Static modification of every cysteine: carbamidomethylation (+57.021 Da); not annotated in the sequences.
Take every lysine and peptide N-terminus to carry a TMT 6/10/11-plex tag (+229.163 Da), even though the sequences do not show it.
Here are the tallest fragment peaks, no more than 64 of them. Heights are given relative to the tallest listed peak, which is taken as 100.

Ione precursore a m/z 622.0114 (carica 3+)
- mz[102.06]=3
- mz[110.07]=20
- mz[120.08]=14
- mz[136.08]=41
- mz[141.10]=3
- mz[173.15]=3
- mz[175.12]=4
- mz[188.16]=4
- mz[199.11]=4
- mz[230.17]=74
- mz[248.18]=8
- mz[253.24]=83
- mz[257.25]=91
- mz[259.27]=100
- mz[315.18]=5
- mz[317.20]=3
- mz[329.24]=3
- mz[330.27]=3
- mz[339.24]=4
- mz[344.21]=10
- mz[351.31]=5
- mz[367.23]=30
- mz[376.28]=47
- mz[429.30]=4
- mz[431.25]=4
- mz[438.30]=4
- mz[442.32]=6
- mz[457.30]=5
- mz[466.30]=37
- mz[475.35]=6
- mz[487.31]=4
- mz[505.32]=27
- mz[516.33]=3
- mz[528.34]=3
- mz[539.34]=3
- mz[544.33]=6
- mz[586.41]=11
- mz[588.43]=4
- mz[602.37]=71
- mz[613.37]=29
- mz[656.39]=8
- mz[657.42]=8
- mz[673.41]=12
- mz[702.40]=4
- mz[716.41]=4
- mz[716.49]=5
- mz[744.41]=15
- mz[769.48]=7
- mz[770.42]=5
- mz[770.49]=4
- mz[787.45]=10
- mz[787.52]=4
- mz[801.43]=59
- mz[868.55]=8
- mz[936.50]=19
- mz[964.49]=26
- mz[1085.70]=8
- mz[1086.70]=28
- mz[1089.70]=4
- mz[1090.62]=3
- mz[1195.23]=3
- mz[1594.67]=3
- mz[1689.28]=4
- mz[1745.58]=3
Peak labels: 230.17 = intact tag, 602.37 = y3, 801.43 = b5, 376.28 = y1, 136.08 = imm. Y, 466.30 = b2, 367.23 = b1, 613.37 = b3, 505.32 = y2, 964.49 = b6, 110.07 = imm. H, 936.50 = a6, 744.41 = b4, 120.08 = imm. F, 673.41 = y4, 787.45 = y5, 770.42 = y5-NH3, 339.24 = a1, 487.31 = y2-H2O, 438.30 = a2, 716.41 = a4, 102.06 = imm. E
Candidates:
1. HVFMGYLNAPEK [almost certain, 99%]
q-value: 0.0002 | Taxon: Mytilus galloprovincialis | Precursor neutral mass: 1863.012 Da

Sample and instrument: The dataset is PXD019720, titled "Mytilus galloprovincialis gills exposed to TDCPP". This sample is of Mytilus galloprovincialis origin. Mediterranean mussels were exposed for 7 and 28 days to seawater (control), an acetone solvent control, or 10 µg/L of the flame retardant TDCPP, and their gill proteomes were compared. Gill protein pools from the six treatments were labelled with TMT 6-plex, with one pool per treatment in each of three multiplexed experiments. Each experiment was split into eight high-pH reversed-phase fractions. Sample conditions: run type: fraction series; material: gills; mixed conditions: control, solvent control (acetone) and TDCPP 10 µg/L at 7 and 28 days; extract: high pH reversed-phase peptide fraction; fraction: fraction 7. Protease: trypsin. Source instrument: LTQ Orbitrap Elite.